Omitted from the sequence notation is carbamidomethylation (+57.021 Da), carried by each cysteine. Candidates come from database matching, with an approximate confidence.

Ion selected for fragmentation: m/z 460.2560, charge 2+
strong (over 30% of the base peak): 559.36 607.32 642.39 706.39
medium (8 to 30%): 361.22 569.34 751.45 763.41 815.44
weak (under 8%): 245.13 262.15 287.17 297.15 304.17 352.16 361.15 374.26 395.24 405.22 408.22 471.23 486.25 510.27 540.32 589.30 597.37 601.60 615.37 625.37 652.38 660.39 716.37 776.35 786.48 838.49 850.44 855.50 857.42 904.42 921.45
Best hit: NVM(ox)VVVSR
Posterior probability: 95%
Mods: oxidation on M3
Molecular formula: C38H70N12O12S
Mass error: +1.9 ppm
Intensity explained: 40%
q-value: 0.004
Taxon: Mus musculus
Order not shown by the fragments: N1-V2, S7-R8
Peaks accounted for:
m/z 262.15: y2
m/z 361.22: y3
m/z 559.36: y5
m/z 706.39: y6
m/z 361.15: b3
m/z 245.13: y2-17
m/z 642.39: y6-64

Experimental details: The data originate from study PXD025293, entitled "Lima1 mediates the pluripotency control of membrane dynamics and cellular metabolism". Material from Mus musculus was analysed. Digestion protease: trypsin. MS instrument: timsTOF Pro. Multiply charged fragments may be listed at their singly charged m/z, since the data were charge-deconvoluted.